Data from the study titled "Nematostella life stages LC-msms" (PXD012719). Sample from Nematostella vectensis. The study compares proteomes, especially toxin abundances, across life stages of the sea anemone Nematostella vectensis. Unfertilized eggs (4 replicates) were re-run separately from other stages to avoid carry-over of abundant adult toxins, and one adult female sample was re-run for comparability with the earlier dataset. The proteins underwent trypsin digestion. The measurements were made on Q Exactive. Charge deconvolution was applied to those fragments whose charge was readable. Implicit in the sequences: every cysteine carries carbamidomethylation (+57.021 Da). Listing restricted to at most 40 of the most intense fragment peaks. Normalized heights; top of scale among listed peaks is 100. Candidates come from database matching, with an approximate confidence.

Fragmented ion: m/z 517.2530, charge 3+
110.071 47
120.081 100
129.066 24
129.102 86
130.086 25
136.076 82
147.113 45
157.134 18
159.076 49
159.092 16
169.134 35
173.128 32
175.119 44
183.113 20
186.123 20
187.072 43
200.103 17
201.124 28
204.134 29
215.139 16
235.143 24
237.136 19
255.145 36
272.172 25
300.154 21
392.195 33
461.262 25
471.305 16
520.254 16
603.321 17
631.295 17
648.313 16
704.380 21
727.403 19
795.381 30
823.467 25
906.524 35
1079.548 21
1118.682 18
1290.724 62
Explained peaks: [(120.081, "F immonium"), (129.102, "y1-H2O"), (130.086, "y1-NH3"), (147.113, "y1"), (159.076, "a2"), (186.123, "y2-H2O"), (187.072, "b2"), (200.103, "int AGA"), (204.134, "y2"), (300.154, "b3"), (392.195, "y4"), (520.254, "y5"), (648.313, "y6"), (795.381, "y7")]
Top hit: DAIAGAQQFQQGMGK
Match probability: 0.99
Mods: none | Error: +1.1 ppm | Bond coverage: 8 of 14 | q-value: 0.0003 | Source protein: Uncharacterized protein (NEMVEDRAFT_v1g175175, A7SWZ6) | Species: Nematostella vectensis | Neutral mass: 1548.737 Da | Residues the ladder does not order: D1-A2, A4-Q8, G12-M13